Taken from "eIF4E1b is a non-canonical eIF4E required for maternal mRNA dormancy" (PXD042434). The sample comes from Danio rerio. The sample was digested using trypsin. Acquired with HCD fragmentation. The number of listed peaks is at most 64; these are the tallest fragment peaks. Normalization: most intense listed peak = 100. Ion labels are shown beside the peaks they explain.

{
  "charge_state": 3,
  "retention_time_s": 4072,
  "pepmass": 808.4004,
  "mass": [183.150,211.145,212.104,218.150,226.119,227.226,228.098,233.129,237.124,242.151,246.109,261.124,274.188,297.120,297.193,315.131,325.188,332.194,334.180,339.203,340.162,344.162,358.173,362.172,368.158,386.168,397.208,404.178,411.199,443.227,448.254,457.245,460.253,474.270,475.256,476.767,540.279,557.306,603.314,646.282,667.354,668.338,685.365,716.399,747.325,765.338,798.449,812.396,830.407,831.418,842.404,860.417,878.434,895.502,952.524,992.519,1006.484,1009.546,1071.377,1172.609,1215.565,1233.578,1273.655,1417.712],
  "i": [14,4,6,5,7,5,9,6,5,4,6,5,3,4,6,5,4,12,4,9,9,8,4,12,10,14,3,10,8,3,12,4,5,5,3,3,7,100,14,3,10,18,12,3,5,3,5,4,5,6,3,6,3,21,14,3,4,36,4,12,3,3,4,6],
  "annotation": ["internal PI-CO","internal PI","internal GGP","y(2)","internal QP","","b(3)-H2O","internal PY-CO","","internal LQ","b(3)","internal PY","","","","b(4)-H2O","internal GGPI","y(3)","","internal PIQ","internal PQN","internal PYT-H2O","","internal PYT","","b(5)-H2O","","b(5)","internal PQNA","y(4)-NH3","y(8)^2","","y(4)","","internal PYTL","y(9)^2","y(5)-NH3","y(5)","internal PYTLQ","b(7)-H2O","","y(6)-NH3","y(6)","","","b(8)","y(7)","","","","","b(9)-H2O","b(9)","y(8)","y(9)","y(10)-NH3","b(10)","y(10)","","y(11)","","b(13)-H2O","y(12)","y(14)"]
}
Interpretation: TGSSAPYTLQGSTYGGPIQPQNAK
Probability: 0.99
Other contenders: none
PTMs: none
Elemental formula: C105H163N29O37
Precursor mass error: +1.2 ppm
Explained intensity: 83%
Bonds covered: 16 of 23
From protein: LOW QUALITY PROTEIN: uncharacterized protein (LOC100332822, A0A8M9PTZ5)
Measured neutral mass: 2422.179 Da
Order not fixed by the main ion series: T1-S3, S4-A5, P6-T8, G11-S12, A23-K24